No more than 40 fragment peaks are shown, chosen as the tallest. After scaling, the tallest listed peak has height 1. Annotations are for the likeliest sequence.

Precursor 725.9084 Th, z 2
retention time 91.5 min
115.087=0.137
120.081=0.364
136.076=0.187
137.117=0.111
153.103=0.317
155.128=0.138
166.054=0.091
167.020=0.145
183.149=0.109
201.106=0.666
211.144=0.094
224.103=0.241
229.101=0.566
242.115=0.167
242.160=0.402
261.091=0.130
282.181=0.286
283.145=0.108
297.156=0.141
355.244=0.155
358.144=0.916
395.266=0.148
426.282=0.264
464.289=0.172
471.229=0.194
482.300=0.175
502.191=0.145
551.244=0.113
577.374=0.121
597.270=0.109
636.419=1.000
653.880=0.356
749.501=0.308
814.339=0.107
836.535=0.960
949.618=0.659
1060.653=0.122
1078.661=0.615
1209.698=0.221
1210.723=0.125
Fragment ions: 155.128 [y(1) +K[Label:13C(6)15N(2)]], 242.160 [y(2) +S], 355.244 [y(3) +L], 426.282 [y(4) +A], 636.419 [y(6) +PI], 749.501 [y(7) +L], 836.535 [y(8) +S], 949.618 [y(9) +I], 1078.661 [y(10) +E], 1209.698 [y(11) +M], 653.880 [y(12)(2+) +P], 242.115 [b(3) +GSP], 137.117 [y(1)-H2O], 1060.653 [y(10)-H2O], 224.103 [b(3)-H2O], 597.270 [b(6)-H2O], 183.149 [internal-LP-CO], 201.106 [internal-PM-CO], 211.144 [internal-LP], 229.101 [internal-PM], 261.091 [internal-ME], 282.181 [internal-PIA], 358.144 [internal-PME], 395.266 [internal-LPIA], 471.229 [internal-PMEI], 482.300 [internal-PIALS]
Match: GSPMEISLPIALSK[Label:13C(6)15N(2)] [99%]
Mods: a heavy SILAC label on K14
Elemental formula: C58[13C]6H111N13[15N]2O20S
Calculated mass: 1449.7993 Da
Precursor error: +2.1 ppm
Matched intensity: 80%
From protein: Leukotriene A-4 hydrolase (LTA4H, P09960)
Residues: 84-97
Species: Homo sapiens
Precursor neutral mass: 1449.802 Da

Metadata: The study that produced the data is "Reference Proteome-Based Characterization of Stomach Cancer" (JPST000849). Material from Homo sapiens was analysed. Sample conditions: strain: SNU-1; material: cells; health: stomach cancer; fraction: fraction 7. Digest: trypsin. Spectra from Q Exactive, fragmentation method HCD.